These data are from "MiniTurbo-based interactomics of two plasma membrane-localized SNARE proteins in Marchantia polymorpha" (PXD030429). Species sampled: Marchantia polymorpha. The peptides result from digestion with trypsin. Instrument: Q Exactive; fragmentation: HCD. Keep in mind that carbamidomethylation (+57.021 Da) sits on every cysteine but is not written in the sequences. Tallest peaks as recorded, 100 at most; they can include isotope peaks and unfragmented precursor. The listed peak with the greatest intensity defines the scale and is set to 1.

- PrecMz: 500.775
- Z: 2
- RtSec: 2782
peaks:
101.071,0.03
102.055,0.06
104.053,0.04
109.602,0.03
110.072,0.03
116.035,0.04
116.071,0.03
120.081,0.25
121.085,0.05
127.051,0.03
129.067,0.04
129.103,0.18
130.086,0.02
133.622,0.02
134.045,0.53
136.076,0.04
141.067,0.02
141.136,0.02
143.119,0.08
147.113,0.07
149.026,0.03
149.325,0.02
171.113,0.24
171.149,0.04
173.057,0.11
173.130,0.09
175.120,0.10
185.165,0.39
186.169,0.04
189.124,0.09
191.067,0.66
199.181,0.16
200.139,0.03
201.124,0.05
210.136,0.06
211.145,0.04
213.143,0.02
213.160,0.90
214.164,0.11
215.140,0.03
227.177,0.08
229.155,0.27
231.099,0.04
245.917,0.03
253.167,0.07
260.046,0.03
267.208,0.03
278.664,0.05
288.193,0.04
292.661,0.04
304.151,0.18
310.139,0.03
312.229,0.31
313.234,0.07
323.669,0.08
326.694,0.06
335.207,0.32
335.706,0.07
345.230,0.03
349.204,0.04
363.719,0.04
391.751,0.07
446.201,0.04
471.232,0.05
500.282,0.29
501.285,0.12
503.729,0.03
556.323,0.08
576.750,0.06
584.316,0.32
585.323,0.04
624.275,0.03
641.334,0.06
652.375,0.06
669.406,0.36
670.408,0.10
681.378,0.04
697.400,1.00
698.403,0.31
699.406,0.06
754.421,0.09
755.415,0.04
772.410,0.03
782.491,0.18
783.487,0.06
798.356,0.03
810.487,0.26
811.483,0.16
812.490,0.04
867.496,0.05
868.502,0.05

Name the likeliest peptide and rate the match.
1. GQRELIIGD | 0.98

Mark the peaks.
101.07 = immonium Q, 102.06 = immonium E, 116.04 = y1-H2O, 134.05 = y1, 173.06 = y2-H2O, 191.07 = y2, 292.66 = b5++, 304.15 = y3, 349.20 = b6++, 471.23 = b4, 556.32 = a5, 584.32 = b5, 585.32 = b5 isotope, 669.41 = a6, 670.41 = a6 isotope, 697.40 = b6, 698.40 = b6 isotope, 699.41 = b6 2nd isotope, 782.49 = a7, 783.49 = a7 isotope, 810.49 = b7, 811.48 = b7 isotope, 812.49 = b7 2nd isotope

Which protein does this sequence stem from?
ATP synthase subunit alpha, mitochondrial (ATPA, P26854), residues 163 to 171.

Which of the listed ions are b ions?
b4, b5, b6 and b7.